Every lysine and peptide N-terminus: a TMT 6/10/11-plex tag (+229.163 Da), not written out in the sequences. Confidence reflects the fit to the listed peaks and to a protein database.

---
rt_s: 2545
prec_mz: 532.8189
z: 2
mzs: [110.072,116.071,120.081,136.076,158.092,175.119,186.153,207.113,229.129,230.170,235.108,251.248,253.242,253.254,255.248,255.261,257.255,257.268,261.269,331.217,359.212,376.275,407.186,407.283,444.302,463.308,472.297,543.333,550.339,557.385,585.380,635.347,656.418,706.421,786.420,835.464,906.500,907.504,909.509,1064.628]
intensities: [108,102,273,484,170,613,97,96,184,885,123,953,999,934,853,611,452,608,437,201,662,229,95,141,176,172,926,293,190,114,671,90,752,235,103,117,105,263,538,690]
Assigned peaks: 175.12 [y1+], 706.42 [y6+], 359.21 [b1+], 472.30 [b2+], 585.38 [b3+], 656.42 [b4+], 158.09 [y1-NH3+], 229.13 [y2-NH3+], 331.22 [a1+], 444.30 [a2+], 557.39 [a3+], 1064.63 [prec+], 136.08 [Y immonium], 230.17 [whole tag]
ID: ELIAYAR, 0.99
Theoretical neutral mass: 1063.6229 Da | Error: +0.3 ppm | Bond coverage: 5 of 6 | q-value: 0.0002 | Protein: ATP citrate synthase (KIW84_014433, A0A9D5BMQ5) | Residues: 121-127 | Observed mass: 1063.623 Da | Order not fixed by the main ion series: Y5-A6

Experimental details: The sample under study is from Lathyrus oleraceus subsp. oleraceus. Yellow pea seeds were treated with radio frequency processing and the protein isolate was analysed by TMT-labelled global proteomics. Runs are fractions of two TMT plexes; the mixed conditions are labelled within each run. Conditions of this sample: material: seed protein isolate. The protein sample was treated with trypsin for digestion. Note that the instrument was Q Exactive.